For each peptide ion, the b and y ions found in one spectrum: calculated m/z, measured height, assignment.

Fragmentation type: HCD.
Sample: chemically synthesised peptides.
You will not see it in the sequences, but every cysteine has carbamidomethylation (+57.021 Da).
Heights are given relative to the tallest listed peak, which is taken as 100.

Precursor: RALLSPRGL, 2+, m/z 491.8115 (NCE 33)
(132.102, 17) <y1>
(189.123, 27) <y2>
(228.146, 7) <b2>
(341.230, 9) <b3>
(397.753, 81) <b7^2+>
(426.264, 18) <b8^2+>
(442.277, 16) <y4>
(454.314, 35) <b4>
(529.309, 31) <y5>
(541.346, 100) <b5>
(638.398, 8) <b6>
(642.393, 43) <y6>
(755.477, 53) <y7>
(826.515, 82) <y8>

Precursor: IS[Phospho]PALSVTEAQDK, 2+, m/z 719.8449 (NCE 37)
(147.113, 10) <y1>
(262.140, 21) <y2>
(281.090, 10) <b2>
(390.198, 16) <y3>
(461.235, 39) <y4>
(579.804, 2) <y11^2+>
(590.278, 20) <y5>
(691.326, 53) <y6>
(790.394, 32) <y7>
(877.426, 100) <y8>
(990.510, 46) <y9>
(1061.547, 30) <y10>
(1158.600, 9) <y11>

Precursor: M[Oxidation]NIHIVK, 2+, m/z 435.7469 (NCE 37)
(147.113, 100) <y1>
(246.181, 42) <y2>
(262.086, 35) <b2>
(359.265, 22) <y3>
(375.170, 51) <b3>
(496.324, 39) <y4>
(512.229, 53) <b4>
(609.408, 13) <y5>
(625.313, 10) <b5>
(723.451, 9) <y6>